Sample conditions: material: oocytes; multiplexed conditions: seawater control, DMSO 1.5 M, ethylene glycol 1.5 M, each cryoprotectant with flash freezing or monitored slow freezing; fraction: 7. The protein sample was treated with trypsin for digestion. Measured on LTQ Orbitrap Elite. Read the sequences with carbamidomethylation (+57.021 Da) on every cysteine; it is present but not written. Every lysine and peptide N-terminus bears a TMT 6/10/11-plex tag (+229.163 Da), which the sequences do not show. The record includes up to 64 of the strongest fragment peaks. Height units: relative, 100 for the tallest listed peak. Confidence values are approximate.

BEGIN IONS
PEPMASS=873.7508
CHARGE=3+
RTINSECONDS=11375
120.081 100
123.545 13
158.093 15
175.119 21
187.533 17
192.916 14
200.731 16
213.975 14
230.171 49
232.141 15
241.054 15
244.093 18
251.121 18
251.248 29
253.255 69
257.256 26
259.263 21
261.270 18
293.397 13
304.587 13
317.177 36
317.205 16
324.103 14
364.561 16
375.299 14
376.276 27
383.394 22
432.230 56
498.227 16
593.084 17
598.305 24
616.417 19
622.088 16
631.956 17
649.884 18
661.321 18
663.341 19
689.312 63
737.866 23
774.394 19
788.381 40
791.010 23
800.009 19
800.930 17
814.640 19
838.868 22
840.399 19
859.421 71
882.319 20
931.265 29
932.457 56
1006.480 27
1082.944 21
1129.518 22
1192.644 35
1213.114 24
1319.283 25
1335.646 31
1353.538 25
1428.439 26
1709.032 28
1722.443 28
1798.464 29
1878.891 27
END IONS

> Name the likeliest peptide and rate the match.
{"SDPCVAFFMFQQGTWNEIGR": "high, 99%"}

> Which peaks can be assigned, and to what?
| m/z | ion |
|---|---|
| 175.12 | y1 |
| 232.14 | y2 |
| 774.39 | y6 |
| 932.46 | y8 |
| 1335.65 | y11 |
| 317.21 | b1 |
| 432.23 | b2 |
| 689.31 | b4 |
| 788.38 | b5 |
| 859.42 | b6 |
| 1006.48 | b7 |
| 158.09 | y1-NH3 |
| 661.32 | a4 |
| 120.08 | Imm-F |
| 230.17 | whole tag |

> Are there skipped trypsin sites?
Missed cleavages: none.

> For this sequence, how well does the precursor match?
The deviation from the calculated m/z of 873.7489 is +2.2 ppm.

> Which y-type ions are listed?
y1, y2, y6, y8 and y11.

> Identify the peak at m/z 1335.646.
The m/z 1335.646 peak is y11, meaning the last 11 residues (FQQGTWNEIGR), charge 1+.